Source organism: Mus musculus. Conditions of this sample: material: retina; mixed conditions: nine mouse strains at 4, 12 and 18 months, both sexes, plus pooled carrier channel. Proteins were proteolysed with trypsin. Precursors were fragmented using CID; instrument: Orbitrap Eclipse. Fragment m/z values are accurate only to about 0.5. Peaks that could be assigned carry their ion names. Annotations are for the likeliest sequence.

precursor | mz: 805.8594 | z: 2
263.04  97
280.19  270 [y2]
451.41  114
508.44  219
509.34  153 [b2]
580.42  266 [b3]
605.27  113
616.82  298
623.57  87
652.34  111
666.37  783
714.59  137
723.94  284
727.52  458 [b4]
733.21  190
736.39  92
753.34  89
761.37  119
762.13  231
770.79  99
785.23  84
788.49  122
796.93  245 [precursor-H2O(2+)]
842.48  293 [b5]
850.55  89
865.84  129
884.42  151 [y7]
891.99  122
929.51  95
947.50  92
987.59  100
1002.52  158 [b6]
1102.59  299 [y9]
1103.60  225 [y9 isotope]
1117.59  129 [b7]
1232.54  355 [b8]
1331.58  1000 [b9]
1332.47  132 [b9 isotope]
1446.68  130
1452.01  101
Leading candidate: (+304.21)-GFAFDC(+57.02)DDVNF (0.99)
Theoretical neutral mass: 1609.7043 Da | Precursor mass error: -0.1 ppm | From protein: Sodium/potassium-transporting ATPase subunit alpha-3 (Atp1a3, Q6PIC6) | Neutral mass: 1609.704 Da | Order not shown by the fragments: G1-F2, N10-F11